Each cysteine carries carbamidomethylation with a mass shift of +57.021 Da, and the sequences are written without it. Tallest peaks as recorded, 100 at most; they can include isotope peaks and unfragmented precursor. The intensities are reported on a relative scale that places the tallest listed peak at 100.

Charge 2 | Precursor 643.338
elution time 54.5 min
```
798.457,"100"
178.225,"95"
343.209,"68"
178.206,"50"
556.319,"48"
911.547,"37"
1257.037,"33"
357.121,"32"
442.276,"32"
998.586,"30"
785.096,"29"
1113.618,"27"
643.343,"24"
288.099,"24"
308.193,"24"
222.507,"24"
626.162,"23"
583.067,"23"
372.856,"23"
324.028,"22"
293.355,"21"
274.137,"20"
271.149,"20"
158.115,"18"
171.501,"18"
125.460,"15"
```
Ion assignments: 343.209 -> y3, 442.276 -> y4, 556.319 -> y5, 798.457 -> y6, 911.547 -> y7, 288.099 -> b2, 357.121 -> b3-18
Best match: [Acetyl]-MNSIK[GG]NVPAR
P(correct): 0.99
Calculated mass: 1284.6609 Da
Cleavages seen: 6 of 9
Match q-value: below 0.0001
Organism: Homo sapiens
Precursor neutral mass: 1284.661 Da

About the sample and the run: The sample material stems from Homo sapiens. Conditions of this sample: strain: HEK293T; material: cells; genotype: mysterin RING finger and RZ finger mutant (H4014N/H4509A) overexpression; extract: K-ε-GG ubiquitin remnant peptide enrichment. The digest was prepared with trypsin. These are HCD spectra acquired on Orbitrap Fusion Lumos.